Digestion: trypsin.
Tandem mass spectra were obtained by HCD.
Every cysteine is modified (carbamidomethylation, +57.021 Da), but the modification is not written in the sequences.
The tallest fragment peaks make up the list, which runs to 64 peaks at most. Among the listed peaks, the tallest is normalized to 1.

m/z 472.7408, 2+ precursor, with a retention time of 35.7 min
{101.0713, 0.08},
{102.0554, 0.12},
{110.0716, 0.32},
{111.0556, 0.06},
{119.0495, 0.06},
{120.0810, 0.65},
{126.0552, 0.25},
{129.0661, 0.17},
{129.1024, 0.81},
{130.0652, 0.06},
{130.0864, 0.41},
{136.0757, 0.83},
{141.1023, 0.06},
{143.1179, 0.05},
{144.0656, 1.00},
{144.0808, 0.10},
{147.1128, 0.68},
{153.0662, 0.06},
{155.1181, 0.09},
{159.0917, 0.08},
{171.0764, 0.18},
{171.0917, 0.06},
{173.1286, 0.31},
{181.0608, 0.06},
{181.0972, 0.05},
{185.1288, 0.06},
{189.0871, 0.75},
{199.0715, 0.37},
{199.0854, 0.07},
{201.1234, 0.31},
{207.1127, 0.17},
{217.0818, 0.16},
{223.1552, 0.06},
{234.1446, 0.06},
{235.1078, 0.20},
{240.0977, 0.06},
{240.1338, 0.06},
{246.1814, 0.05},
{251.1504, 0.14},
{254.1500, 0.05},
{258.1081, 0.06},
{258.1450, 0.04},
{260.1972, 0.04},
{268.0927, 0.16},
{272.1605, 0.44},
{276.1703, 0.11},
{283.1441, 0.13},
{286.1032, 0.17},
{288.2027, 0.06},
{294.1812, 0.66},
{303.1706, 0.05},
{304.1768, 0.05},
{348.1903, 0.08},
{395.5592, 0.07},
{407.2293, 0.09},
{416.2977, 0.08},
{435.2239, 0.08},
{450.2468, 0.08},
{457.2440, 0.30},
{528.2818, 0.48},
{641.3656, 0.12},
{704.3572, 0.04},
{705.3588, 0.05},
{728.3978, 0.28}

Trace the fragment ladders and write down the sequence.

Converting the precursor at m/z 472.7408 (2+) to neutral mass gives 943.467 Da.

The y series goes from the C-terminus, and its starting value is water plus a proton (19.018):
y1 147.1128: +128.0950 = K
y2 294.1812: +147.0684 = F
y3 457.2440: +163.0628 = Y
y4 528.2818: +71.0378 = A
y5 641.3656: +113.0838 = L/I
y6 728.3978: +87.0322 = S
Last y -> MH+ (whole peptide): 216.08 = a gap that could be D + T, or E + S

Sequence with mass gaps: {216.08}SLAYFK. Read L as L or I.

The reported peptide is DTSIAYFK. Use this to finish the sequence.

The gap of 216.08 is DT, calculated 216.075.
Its calculated mass is 943.465 Da, and the precursor gives 943.467.

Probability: 0.99
Fragment annotation: y1 147.11; y2 294.18; y3 457.24; y4 528.28; y5 641.37; y6 728.40; b2 217.08; y1-H2O 129.10; y1-NH3 130.09; y2-H2O 276.17; b2-H2O 199.07; b3-H2O 286.10; a2 189.09; SI-CO internal 173.13; IA internal 185.13; SI internal 201.12; AY-CO internal 207.11; AY internal 235.11; SIA-H2O internal 254.15; SIA internal 272.16; IAY internal 348.19; SIAY internal 435.22; Imm-F 120.08; Imm-Y 136.08